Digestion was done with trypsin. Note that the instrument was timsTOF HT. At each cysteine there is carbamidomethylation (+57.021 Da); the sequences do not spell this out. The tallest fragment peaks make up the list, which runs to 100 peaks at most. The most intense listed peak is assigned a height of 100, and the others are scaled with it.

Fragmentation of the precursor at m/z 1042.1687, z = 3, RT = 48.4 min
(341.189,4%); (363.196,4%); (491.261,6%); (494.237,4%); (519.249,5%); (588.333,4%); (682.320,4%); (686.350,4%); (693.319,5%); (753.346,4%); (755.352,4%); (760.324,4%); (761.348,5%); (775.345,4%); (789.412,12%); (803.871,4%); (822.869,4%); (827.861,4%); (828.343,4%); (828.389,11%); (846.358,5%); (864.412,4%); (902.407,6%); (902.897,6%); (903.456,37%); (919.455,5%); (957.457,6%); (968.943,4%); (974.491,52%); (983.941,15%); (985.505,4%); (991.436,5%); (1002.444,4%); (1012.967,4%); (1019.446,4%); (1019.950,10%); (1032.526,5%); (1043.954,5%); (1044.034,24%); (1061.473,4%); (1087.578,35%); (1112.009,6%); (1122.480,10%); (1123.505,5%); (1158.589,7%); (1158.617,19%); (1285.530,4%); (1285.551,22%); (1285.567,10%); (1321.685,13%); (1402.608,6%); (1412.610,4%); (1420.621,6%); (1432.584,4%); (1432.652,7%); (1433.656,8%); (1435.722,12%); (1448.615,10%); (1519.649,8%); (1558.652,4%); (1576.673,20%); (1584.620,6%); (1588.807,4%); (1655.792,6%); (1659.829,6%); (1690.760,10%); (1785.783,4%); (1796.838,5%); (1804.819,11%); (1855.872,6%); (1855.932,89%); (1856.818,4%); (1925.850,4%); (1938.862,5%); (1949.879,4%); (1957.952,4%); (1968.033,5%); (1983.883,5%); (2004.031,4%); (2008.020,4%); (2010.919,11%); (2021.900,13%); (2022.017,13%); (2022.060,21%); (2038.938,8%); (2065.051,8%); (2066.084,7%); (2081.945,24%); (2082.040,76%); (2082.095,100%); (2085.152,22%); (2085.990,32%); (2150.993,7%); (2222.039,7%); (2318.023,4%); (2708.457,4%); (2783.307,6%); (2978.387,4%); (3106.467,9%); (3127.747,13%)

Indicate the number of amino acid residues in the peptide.
A total of 28 residues.

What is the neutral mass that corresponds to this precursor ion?
The calculation (m/z − 1.00728) × 3 returns 3123.484 Da.

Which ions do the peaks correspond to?
ion	m/z
y5+	588.333
b13++	760.324
y7+	789.412
b8+	828.389
b16++	902.407
y8+	903.456
y9-NH3+	957.457
y9+	974.491
b17++	983.941
b9+	991.436
b18++	1019.446
y10+	1087.578
b10+	1122.480
y11+	1158.617
b11+	1285.551
y12+	1321.685
a12+	1420.621
y13+	1435.722
b12+	1448.615
b13+	1519.649
b14-H2O+	1558.652
b14+	1576.673
y15-NH3+	1588.807
y16-NH3+	1659.829
b16-H2O+	1785.783
b19+	2150.993
b20+	2222.039
b21-H2O+	2318.023
b27+	2978.387

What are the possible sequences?
GNGQEDKVYMYYAGLNYALANNSEQAIK (0.99)

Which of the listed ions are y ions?
y5, y7, y8, y9, y10, y11, y12 and y13.

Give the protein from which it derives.
Uncharacterized protein (D1632_11715, A0A3M7L8K2), residues 59 to 86; the same sequence is also encoded elsewhere (other genes: 1).